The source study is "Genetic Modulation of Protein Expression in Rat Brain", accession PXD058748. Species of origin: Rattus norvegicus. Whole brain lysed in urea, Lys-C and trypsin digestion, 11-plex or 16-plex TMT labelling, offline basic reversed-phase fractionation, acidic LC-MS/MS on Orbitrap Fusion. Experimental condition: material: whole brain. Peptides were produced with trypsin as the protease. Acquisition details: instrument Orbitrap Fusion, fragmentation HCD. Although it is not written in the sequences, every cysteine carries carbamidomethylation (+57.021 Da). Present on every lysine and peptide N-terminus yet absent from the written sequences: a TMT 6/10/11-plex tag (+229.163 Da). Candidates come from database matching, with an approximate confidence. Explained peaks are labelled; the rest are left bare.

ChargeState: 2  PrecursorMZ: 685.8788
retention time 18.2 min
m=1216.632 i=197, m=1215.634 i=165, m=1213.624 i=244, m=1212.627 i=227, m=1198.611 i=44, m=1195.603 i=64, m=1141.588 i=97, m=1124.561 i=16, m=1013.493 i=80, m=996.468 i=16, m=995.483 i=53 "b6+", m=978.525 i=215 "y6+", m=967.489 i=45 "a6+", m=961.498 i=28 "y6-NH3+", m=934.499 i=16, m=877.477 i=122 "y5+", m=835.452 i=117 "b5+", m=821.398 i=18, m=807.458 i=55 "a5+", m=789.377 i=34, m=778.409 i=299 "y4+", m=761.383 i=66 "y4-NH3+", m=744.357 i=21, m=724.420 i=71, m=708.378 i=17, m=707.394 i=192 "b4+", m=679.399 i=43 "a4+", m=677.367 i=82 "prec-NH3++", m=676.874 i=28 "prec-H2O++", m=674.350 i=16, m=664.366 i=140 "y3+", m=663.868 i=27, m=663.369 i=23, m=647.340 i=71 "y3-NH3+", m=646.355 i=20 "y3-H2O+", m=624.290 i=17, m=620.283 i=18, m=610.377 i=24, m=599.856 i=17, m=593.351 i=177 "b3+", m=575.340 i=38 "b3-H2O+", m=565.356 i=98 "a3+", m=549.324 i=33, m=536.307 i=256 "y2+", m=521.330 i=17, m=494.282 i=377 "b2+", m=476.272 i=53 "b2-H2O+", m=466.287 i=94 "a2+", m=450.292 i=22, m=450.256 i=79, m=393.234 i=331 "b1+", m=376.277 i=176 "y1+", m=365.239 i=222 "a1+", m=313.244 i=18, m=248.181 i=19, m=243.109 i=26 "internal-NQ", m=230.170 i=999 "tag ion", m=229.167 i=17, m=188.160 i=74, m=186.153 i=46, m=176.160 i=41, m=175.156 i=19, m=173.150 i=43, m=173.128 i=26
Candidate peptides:
1. YTVNQCK [high, 99%]
Mods: only the fixed ones
Chemical formula: C54[13C]8H101N13[15N]2O17S
Precursor mass error: +0.1 ppm
Matched intensity: 70%
Backbone bonds with an ion: 6 of 6
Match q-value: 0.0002
Protein match: Ceruloplasmin (Cp, P13635)
Residues: 707-713
Species: Rattus norvegicus
Observed mass: 1369.743 Da